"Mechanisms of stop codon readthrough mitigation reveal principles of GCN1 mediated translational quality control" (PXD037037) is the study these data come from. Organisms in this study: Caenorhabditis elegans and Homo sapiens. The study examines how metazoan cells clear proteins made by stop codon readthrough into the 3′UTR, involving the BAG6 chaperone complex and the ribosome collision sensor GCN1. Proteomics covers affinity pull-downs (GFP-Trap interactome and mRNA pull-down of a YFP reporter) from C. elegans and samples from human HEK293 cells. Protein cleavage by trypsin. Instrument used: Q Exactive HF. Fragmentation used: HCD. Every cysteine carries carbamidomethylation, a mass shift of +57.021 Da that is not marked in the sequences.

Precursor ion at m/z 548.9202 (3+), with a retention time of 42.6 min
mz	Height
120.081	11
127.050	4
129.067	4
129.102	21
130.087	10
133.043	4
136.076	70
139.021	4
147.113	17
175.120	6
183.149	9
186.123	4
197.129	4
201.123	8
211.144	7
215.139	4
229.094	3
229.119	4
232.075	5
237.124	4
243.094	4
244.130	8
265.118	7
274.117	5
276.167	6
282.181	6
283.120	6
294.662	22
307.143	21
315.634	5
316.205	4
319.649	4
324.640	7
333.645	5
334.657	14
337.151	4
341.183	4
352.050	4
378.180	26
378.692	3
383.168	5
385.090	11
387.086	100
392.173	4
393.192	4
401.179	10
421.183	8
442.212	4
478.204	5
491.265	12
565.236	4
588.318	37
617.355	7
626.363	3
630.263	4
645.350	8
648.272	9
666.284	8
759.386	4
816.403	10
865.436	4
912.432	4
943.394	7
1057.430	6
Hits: {"PGEHGSTYGGNPLACK": 0.99}
PTMs: only the fixed ones
Elemental formula: C69H105N21O24S
Theoretical neutral mass: 1643.7362 Da
Intensity explained: 58%
Backbone bonds with an ion: 12 of 15
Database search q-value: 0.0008
Precursor neutral mass: 1643.739 Da
Order not shown by the fragments: P1-H4
Assignments: [(136.076, "immonium Y"), (588.318, "y(5)"), (378.180, "y(3)"), (294.662, "y(5)²⁺"), (129.102, "y(1)-H2O"), (307.143, "y(2)"), (147.113, "y(1)"), (491.265, "y(4)"), (816.403, "y(8)"), (130.087, "y(1)-NH3"), (183.149, "internal PL-CO"), (648.272, "b(7)-H2O"), (666.284, "b(7)"), (421.183, "b(4)"), (265.118, "internal TY"), (943.394, "b(10)"), (324.640, "b(7)-H2O²⁺"), (211.144, "internal PL"), (1057.430, "b(11)"), (283.120, "b(6)²⁺"), (282.181, "internal PLA"), (478.204, "b(5)"), (383.168, "internal HGST"), (333.645, "b(7)²⁺"), (232.075, "internal AC"), (274.117, "b(6)-H2O²⁺"), (442.212, "internal PLAC"), (565.236, "b(6)"), (133.043, "immonium C(cam)"), (237.124, "internal TY-CO"), (759.386, "y(7)"), (229.094, "internal GGN")]